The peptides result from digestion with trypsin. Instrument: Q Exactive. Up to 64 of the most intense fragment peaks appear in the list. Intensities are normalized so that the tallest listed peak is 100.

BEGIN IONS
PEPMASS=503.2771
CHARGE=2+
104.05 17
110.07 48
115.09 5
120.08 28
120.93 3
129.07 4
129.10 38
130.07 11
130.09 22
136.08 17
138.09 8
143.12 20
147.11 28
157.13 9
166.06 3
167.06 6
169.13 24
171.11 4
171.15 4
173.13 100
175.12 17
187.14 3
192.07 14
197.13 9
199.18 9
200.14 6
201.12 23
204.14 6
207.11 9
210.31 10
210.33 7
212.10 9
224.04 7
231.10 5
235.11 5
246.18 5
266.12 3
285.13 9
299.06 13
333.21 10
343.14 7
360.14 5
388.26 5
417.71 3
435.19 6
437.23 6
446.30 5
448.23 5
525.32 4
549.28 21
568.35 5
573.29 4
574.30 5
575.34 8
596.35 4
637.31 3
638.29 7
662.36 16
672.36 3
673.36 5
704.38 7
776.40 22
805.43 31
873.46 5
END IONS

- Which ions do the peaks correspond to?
  m/z 173.13: a2
m/z 129.10: y1-H2O
m/z 805.43: y7
m/z 147.11: y1
m/z 201.12: b2
m/z 130.09: y1-NH3
m/z 333.21: y3
m/z 575.34: y5
m/z 704.38: y6
m/z 246.18: y2
m/z 446.30: y4

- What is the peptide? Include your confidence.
  SLTEEISVK (almost certain)

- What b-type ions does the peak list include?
  b2.

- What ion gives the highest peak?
  That peak, m/z 173.13, is a2: the first 2 residues (SL), charge 1+, minus CO.

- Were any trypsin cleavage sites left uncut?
  Zero missed sites.

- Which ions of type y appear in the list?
  y1, y2, y3, y4, y5, y6 and y7.